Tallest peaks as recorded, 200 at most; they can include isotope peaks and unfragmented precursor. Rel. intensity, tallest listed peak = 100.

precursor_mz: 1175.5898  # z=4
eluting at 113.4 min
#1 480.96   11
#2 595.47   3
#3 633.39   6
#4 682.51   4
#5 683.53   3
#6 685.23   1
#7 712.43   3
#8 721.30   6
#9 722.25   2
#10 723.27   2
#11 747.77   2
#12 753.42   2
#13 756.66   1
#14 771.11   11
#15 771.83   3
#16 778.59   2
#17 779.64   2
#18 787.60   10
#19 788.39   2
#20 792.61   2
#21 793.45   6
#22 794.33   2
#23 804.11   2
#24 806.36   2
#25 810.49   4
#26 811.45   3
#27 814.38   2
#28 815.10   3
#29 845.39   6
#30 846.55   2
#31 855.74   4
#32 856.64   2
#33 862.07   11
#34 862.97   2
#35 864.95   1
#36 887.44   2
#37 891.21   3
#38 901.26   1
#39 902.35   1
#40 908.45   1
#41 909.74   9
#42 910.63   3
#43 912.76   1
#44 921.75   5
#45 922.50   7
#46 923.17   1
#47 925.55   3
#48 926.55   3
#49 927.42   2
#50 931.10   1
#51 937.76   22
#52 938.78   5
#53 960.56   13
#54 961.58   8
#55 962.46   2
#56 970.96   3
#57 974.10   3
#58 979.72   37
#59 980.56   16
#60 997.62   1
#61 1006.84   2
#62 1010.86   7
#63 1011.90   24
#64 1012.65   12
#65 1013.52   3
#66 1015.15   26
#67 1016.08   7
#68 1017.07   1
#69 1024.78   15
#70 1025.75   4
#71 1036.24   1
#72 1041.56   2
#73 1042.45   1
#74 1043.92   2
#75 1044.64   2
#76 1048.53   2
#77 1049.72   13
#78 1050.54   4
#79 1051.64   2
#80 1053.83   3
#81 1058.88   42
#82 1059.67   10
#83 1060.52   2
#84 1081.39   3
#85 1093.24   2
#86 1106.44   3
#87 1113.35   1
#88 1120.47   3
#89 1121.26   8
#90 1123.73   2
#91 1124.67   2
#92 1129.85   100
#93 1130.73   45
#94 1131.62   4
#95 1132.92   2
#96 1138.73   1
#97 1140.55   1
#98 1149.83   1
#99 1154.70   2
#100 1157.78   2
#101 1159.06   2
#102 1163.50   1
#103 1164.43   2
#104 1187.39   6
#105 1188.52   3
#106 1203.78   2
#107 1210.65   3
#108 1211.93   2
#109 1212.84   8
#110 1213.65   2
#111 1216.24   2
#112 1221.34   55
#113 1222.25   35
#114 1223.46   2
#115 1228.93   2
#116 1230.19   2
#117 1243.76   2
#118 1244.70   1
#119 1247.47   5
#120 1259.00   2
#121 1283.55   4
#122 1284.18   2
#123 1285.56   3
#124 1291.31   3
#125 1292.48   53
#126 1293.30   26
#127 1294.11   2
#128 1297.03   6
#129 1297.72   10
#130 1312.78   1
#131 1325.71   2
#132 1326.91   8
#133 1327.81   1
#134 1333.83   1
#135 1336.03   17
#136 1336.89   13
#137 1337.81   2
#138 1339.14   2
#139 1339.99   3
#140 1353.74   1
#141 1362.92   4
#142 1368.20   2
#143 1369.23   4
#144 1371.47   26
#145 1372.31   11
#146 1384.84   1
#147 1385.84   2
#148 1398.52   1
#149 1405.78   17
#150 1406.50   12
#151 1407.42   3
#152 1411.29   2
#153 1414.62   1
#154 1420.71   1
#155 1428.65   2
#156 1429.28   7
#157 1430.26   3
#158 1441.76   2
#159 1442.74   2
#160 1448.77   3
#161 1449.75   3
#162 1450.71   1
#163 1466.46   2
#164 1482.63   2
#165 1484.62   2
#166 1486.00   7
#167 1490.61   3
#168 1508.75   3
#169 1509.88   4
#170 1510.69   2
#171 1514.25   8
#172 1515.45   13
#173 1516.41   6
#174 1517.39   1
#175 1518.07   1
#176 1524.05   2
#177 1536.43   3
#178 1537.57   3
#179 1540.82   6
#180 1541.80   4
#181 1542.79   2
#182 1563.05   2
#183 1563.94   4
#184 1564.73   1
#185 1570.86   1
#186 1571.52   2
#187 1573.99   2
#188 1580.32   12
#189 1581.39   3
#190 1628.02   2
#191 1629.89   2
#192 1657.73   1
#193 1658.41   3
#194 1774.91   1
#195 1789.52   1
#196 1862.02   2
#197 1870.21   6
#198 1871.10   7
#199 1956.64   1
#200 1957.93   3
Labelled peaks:
480.96: b6²⁺
595.47: y3
633.39: b3
682.51: y4
771.11: b12²⁺
787.60: y9²⁺
810.49: y5
862.07: y18³⁺
909.74: y11²⁺
925.55: y6
960.56: b6
961.58: b6 iso1
979.72: b16²⁺
1024.78: y13²⁺ or y23³⁺
1058.88: b18²⁺
1123.73: b7
1124.67: b7 iso1
1129.85: y15²⁺
1210.65: b8
1212.84: b21-H2O²⁺
1221.34: b21²⁺
1292.48: y18²⁺
1297.72: b9
1336.03: y19²⁺
1371.47: y20²⁺
1540.82: b12
1541.80: b12 iso1
1573.99: y9
1580.32: y24²⁺
1629.89: y25²⁺
1658.41: y26²⁺
Putative peptide: [TMTpro]-RGDVIDYSSSGVSTN[Deamidated]DASPLDPITEEDEK[TMTpro]SDQSGSK[TMTpro] 0.35 / [TMTpro]-RGDVIDYSSSGVSTNDASPLDPITEEDEK[TMTpro]SDQ[Deamidated]SGSK[TMTpro] 0.10 / [TMTpro]-RGDVIDYSSSGVSTNDASPLDPITEEDEK[TMTpro]SDQSGSK[TMTpro] picked at isotope +1 0.05 / other 0.50

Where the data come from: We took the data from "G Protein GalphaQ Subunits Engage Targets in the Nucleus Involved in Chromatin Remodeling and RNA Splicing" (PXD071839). Species: Homo sapiens. Conditions of this sample: strain: HEK293A; material: cells; extract: streptavidin pulldown of biotinylated proteins; multiplexed conditions: Galphaq(Q209L)-TurboID, Galphaq(wild type)-TurboID, TurboID-CaaX control. Enzymatic digestion was performed using trypsin. MS2 spectra: CID, acquired on Orbitrap Fusion. Expect fragment mass errors of up to 0.5 m/z.